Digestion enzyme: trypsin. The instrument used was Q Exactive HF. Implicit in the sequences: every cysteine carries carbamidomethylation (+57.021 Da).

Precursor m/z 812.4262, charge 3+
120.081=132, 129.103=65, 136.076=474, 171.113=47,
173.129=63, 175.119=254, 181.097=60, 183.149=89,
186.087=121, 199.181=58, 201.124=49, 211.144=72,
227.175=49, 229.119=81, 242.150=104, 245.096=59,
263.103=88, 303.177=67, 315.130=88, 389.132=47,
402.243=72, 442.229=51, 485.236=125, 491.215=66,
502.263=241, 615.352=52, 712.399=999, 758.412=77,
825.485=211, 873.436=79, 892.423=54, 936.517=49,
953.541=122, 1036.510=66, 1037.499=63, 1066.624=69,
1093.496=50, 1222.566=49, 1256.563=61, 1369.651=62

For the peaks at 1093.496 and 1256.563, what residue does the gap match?
A residue mass of 163.063, that of tyrosine (Y), matches the observed gap of 163.067.

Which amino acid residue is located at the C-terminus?
R = arginine.

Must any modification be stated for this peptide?
None to report.

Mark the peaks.
y1: 175.12
y4: 502.26
y5: 615.35
y6: 712.40
y7: 825.49
y8: 953.54
y9: 1066.62
b2: 186.09
b3: 315.13
b8: 892.42
b10: 1093.50
b11: 1256.56
b12: 1369.65
y4-NH3: 485.24
y8-NH3: 936.52
LP-CO internal: 183.15
LL-CO internal: 199.18
EV-CO internal: 201.12
LP internal: 211.14
LL internal: 227.18
EV internal: 229.12
LQ internal: 242.15
NEVV internal: 442.23
imm Y: 136.08

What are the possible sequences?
{"ANEVVNHQNSYLLQLPLPTER": "very high"}
Likely interfering peptide: FDVEVASDDAYGQYDENLVQR (3+, m/z 811.70): b2 263.10, y2 303.18, y3 402.24, b4 491.22, y6 758.41, y7 873.44, y8 1036.51